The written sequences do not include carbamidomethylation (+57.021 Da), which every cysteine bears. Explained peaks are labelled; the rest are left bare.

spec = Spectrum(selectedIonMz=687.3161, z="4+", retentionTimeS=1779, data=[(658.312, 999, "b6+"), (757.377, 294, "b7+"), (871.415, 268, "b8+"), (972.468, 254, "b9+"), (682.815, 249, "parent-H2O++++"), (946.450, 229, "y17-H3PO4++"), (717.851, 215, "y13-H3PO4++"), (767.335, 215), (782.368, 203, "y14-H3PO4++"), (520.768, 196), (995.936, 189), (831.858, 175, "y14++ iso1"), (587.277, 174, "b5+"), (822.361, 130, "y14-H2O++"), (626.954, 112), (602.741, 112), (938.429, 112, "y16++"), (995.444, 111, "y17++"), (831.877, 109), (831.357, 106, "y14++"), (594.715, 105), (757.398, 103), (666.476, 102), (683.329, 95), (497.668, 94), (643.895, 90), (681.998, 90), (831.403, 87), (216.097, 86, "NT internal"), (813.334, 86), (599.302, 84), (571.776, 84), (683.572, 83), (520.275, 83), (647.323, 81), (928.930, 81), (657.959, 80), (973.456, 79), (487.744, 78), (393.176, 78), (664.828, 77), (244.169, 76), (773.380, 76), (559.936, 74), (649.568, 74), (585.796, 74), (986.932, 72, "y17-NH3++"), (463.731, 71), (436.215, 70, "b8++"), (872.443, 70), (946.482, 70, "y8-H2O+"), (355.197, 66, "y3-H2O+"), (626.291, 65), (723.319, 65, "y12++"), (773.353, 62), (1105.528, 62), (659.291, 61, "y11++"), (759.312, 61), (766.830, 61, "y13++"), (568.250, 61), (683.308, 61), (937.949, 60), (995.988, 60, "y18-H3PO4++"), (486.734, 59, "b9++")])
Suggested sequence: RLDSDAVNTIESQSVS[+79.9663]PDHNKEPK (prob. 75%); RLDSDAVNTIESQS[+79.9663]VSPDHNKEPK (prob. 10%)
The fragments leave the site open.
Protein match: tRNA dimethylallyltransferase (TRIT1, Q9H3H1)
Residues: 428-451

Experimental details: Sample organism: Homo sapiens. The enzyme used for digestion was trypsin. Mass spectrometer: autoflex.